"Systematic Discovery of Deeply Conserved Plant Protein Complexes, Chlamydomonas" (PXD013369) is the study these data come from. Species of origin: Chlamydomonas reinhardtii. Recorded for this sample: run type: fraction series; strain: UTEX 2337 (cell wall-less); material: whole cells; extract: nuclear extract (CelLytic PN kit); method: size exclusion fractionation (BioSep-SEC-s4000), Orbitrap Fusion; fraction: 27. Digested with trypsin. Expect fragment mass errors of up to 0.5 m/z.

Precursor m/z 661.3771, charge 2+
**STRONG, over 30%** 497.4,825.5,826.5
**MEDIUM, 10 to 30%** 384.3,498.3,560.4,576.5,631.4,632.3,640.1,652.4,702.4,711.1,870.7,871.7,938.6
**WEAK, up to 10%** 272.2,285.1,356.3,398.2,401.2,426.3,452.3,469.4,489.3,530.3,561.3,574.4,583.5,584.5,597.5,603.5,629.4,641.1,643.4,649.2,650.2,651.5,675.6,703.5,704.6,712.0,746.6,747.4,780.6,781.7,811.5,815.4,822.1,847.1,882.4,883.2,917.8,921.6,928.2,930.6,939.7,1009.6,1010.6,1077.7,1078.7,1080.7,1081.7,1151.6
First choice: AVAAALPVVEEPR
Estimated probability: 99%
Modifications: none; Elemental formula: C59H100N16O18; Organism: Chlamydomonas reinhardtii; Precursor neutral mass: 1320.740 Da; Order not fixed by the main ion series: A1-V2, P7-V8, P12-R13
What each peak is:
| m/z | ion |
|---|---|
| 272.2 | y(2)+ |
| 356.3 | a(5)+ |
| 384.3 | b(5)+ |
| 401.2 | y(3)+ |
| 469.4 | a(6)+ |
| 497.4 | b(6)+ |
| 498.3 | b(6)+ M+1 |
| 530.3 | y(4)+ |
| 576.5 | y(11)++ or b(7)-H2O+ |
| 629.4 | y(5)+ |
| 652.4 | precursor-H2O++ |
| 825.5 | y(7)+ |
| 826.5 | y(7)+ M+1 |
| 921.6 | b(10)+ |
| 938.6 | y(8)+ |
| 939.7 | y(8)+ M+1 |
| 1009.6 | y(9)+ |
| 1010.6 | y(9)+ M+1 |
| 1080.7 | y(10)+ |
| 1151.6 | y(11)+ |